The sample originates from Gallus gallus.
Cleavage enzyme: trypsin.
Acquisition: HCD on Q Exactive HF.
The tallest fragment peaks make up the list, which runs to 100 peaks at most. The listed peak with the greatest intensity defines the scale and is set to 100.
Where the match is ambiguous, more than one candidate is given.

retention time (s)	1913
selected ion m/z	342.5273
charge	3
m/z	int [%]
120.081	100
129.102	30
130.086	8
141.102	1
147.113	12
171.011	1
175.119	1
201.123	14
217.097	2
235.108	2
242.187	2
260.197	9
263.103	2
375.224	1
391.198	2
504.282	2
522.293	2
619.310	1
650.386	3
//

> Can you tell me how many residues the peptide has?
Number of residues: 8.

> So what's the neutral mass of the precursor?
(m/z − 1.00728) × 3 = 1024.560 Da.

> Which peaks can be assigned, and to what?
y1+ +K at 147.113; y2+ +I at 260.197; y3+ +D at 375.224; y4+ +F at 522.293; y5+ +K at 650.386; b2+ +FD at 263.103; b4+ +IK at 504.282; y1-H2O+ at 129.102; y1-NH3+ at 130.086; y2-H2O+ at 242.187; a2+ at 235.108; KFD internal at 391.198; imm F at 120.081

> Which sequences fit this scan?
FDIKFDIK
How sure: 0.99